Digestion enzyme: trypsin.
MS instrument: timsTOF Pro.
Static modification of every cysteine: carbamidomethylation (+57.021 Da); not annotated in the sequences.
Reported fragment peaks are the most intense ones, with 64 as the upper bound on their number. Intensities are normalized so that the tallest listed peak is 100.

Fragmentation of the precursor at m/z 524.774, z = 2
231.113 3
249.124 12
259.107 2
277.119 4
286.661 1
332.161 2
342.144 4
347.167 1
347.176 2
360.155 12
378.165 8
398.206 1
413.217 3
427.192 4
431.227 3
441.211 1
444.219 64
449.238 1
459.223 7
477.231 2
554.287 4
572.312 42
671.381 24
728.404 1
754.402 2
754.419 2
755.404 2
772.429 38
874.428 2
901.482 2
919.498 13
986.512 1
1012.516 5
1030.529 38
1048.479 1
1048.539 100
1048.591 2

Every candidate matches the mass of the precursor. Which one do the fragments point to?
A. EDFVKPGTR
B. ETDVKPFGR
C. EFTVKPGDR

C - EFTVKPGDR. b and y ions matched in the spectrum: 2 for A, 2 for B and 11 for C.

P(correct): 99%
Ion assignments:
a2+	249.124
b2-H2O+	259.107
b2+	277.119
y5++	286.661
y3+	347.167
b3-H2O+	360.155
b3+	378.165
y4-NH3+	427.192
y4+	444.219
a4+	449.238
b4-H2O+	459.223
b4+	477.231
y5+	572.312
y6+	671.381
y7-H2O+	754.419
y7-NH3+	755.404
y7+	772.429
b8+	874.428
y8-H2O+	901.482
y8+	919.498
p+	1048.539